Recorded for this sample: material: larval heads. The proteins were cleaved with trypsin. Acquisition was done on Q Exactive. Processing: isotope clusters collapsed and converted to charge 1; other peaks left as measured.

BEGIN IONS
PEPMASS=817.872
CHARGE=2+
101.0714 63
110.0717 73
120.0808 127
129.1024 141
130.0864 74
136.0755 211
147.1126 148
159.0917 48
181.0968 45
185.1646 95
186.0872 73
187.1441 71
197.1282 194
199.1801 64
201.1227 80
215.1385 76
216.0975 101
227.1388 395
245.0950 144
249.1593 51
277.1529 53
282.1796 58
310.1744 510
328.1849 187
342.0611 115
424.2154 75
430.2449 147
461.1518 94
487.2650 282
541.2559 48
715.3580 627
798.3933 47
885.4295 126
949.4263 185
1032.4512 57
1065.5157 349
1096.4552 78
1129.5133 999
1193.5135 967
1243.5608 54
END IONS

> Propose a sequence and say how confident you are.
[Acetyl]-ALTNPM[Oxidation]SM[Oxidation]PMGPWK (prob. 99%)

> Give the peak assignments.
y10-CH4SO: 1129.5133
y10: 1193.5135
y6: 715.3580
b3-H2O: 310.1744
b2: 227.1388
y4: 487.2650
int(LT-H2O): 197.1282
b3: 328.1849
y8: 949.4263
y1: 147.1126
y3: 430.2449
int(PM[Oxidation]): 245.0950
y1-H2O: 129.1024
y8-CH4SO: 885.4295
int(TN): 216.0975
y9: 1096.4552
int(LT): 215.1385
b4-H2O: 424.2154
y1-NH3: 130.0864
int(LT-CO): 187.1441
y11-CH4SO: 1243.5608
immonium W: 159.0917
y7-CH4SO: 798.3933

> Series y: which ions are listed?
y1, y3, y4, y6, y8, y9 and y10.

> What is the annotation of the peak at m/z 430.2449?
m/z 430.2449 is y3: the last 3 residues (PWK), charge 1+.